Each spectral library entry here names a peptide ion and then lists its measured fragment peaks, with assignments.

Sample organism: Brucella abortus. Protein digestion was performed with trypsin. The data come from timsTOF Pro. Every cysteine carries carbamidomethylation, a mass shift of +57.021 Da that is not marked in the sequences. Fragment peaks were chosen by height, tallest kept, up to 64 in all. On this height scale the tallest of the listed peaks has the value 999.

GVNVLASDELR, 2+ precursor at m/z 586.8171
picco 803.427 int. 999 = y7
picco 690.339 int. 508 = y6
picco 833.417 int. 478
picco 271.139 int. 461 = b3
picco 417.720 int. 348
picco 582.986 int. 342
picco 619.298 int. 259 = y5
picco 477.933 int. 195
picco 467.265 int. 186
picco 948.444 int. 179
picco 342.218 int. 158
picco 335.176 int. 156
picco 1061.538 int. 149
picco 347.206 int. 147
picco 574.827 int. 141
picco 641.378 int. 141
picco 582.664 int. 138
picco 553.334 int. 136
picco 400.700 int. 126
picco 474.184 int. 123
picco 394.203 int. 119
picco 595.307 int. 113
picco 573.336 int. 112
picco 417.249 int. 110 = y3
picco 457.252 int. 110
picco 558.330 int. 110
picco 312.180 int. 108
picco 621.309 int. 108
picco 637.338 int. 104
picco 774.398 int. 104
picco 304.171 int. 102
picco 699.377 int. 99
picco 769.281 int. 97
picco 769.422 int. 97
picco 313.141 int. 93
picco 477.753 int. 91
picco 344.150 int. 89
picco 352.145 int. 89
picco 377.254 int. 89
picco 508.766 int. 89 = y9++
picco 589.280 int. 89
picco 736.371 int. 89
picco 930.433 int. 89
picco 473.182 int. 87
picco 604.312 int. 86
picco 1016.535 int. 84 = y9
picco 474.726 int. 82
picco 285.162 int. 80
picco 557.264 int. 80
picco 602.282 int. 80 = y5-NH3
picco 721.391 int. 80
picco 541.294 int. 76
picco 903.490 int. 76
picco 337.188 int. 74
picco 658.410 int. 74
picco 288.200 int. 73 = y2
picco 343.211 int. 73
picco 617.310 int. 73
picco 633.323 int. 73
picco 689.316 int. 73
picco 1026.556 int. 73
picco 484.293 int. 71
picco 522.295 int. 71
picco 860.495 int. 71
Certainty: confident

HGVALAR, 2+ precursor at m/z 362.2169
picco 586.368 int. 999 = y6
picco 365.194 int. 226 = b4
picco 430.279 int. 166 = y4
picco 342.224 int. 161
picco 569.341 int. 119 = y6-NH3
picco 431.288 int. 76
picco 229.127 int. 69 = y2-NH3
picco 242.147 int. 66
picco 359.243 int. 61 = y3
picco 318.161 int. 61
picco 529.361 int. 53
picco 254.160 int. 52
picco 247.160 int. 52
picco 277.141 int. 50
picco 462.271 int. 49
picco 479.281 int. 49
picco 228.135 int. 44 = internal-GVA
picco 413.251 int. 44 = y4-NH3
picco 347.183 int. 43 = b4-H2O
picco 368.235 int. 42
picco 466.249 int. 42
picco 379.210 int. 41
picco 541.305 int. 41
picco 529.329 int. 39
picco 246.158 int. 38 = y2
picco 341.216 int. 38
picco 455.267 int. 38
picco 478.283 int. 31 = b5
picco 530.353 int. 31
picco 587.394 int. 31
picco 424.220 int. 28
picco 294.158 int. 27 = b3
picco 469.263 int. 25
picco 313.219 int. 25
picco 434.259 int. 25
picco 431.264 int. 21
picco 276.143 int. 18 = b3-H2O
picco 646.365 int. 13
picco 554.329 int. 11
Certainty: confident

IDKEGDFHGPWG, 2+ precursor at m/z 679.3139
picco 880.415 int. 999
picco 1358.620 int. 626
picco 1358.673 int. 536
picco 623.262 int. 411
picco 622.770 int. 386 = y11++
picco 981.492 int. 385
picco 1144.548 int. 373
picco 1129.513 int. 255 = y10
picco 1315.617 int. 248
picco 1254.590 int. 246
picco 700.325 int. 214 = y6
picco 872.370 int. 203 = y8
picco 486.253 int. 166 = b4
picco 755.104 int. 166
picco 766.403 int. 156
picco 772.850 int. 144
picco 416.197 int. 130 = y4
picco 670.815 int. 123
picco 298.208 int. 119
picco 551.258 int. 116
picco 545.254 int. 115
picco 1129.490 int. 114
picco 413.708 int. 108
picco 864.409 int. 108
picco 439.677 int. 99
picco 416.260 int. 96
picco 797.329 int. 96 = y7-H2O
picco 1001.405 int. 95 = y9
picco 276.135 int. 91
picco 385.259 int. 90
picco 521.311 int. 88
picco 362.210 int. 87
picco 578.600 int. 87
picco 530.725 int. 85
picco 627.328 int. 85
picco 376.221 int. 84
picco 525.260 int. 84 = b5-H2O
picco 611.214 int. 84
picco 527.734 int. 83
picco 641.800 int. 83 = b11++
picco 300.155 int. 81
picco 228.131 int. 79
picco 647.867 int. 79
picco 717.351 int. 79
picco 265.142 int. 77
picco 740.351 int. 77
picco 553.249 int. 76 = y5
picco 720.306 int. 76
picco 644.257 int. 75
picco 647.368 int. 75
picco 725.838 int. 75
picco 816.370 int. 75
picco 1035.474 int. 75
picco 236.148 int. 73
picco 572.779 int. 73
picco 819.391 int. 73
picco 338.183 int. 72
picco 401.204 int. 71
picco 429.192 int. 71
picco 440.701 int. 71
picco 822.403 int. 71
picco 359.178 int. 68 = y3
picco 613.774 int. 68 = y11-H2O++
picco 627.808 int. 68
Certainty: confident